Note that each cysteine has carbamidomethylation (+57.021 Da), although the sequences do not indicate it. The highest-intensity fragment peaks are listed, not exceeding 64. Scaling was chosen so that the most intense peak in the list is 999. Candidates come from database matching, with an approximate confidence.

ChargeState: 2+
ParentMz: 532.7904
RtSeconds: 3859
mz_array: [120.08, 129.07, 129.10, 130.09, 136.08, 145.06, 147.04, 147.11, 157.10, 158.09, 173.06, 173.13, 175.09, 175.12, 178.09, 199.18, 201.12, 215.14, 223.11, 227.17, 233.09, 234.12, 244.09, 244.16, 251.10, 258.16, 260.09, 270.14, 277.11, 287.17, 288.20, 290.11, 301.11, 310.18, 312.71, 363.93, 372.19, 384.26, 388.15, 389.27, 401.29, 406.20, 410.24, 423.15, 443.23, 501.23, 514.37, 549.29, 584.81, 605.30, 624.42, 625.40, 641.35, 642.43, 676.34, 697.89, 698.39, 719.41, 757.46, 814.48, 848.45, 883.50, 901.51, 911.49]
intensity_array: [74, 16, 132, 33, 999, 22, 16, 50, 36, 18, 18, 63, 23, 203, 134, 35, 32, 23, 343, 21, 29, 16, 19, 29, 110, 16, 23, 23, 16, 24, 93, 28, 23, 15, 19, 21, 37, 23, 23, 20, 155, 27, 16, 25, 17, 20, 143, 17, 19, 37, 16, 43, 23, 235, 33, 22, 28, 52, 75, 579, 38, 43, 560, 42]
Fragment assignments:
- 175.12: y(1)+ +R
- 288.20: y(2)+ +I
- 401.29: y(3)+ +L
- 514.37: y(4)+ +I
- 642.43: y(5)+ +Q
- 757.46: y(6)+ +D
- 814.48: y(7)+ +G
- 901.51: y(8)+ +S
- 251.10: b(2)+ +YS
- 423.15: b(4)+ +GD
- 158.09: y(1)-NH3+
- 384.26: y(3)-NH3+
- 625.40: y(5)-NH3+
- 883.50: y(8)-H2O+
- 233.09: b(2)-H2O+
- 290.11: b(3)-H2O+
- 223.11: a(2)+
- 145.06: internal SG
- 173.06: internal GD
- 199.18: internal IL-CO
- 227.17: internal IL
- 244.09: internal DQ
- 260.09: internal SGD
- 301.11: internal GDQ
- 388.15: internal SGDQ
- 136.08: immonium Y
Sequences that fit: {"YSGDQILIR": "99%"}
Modified residues: none
Calculated mass: 1063.5662 Da
Error: +0.0 ppm
Bond coverage: 8 of 8
Taxon: Homo sapiens
Precursor neutral mass: 1063.566 Da

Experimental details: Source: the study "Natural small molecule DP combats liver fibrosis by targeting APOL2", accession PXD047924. The sample is from Homo sapiens. Experimental condition: strain: LX-2; material: hepatic stellate cells (live-cell labeling); comparison: 20 µM DP-PT probe versus 20 µM DP-PT probe plus 100 µM DP. Enzymatic digestion was performed using trypsin. Spectra from Q Exactive, fragmentation method HCD.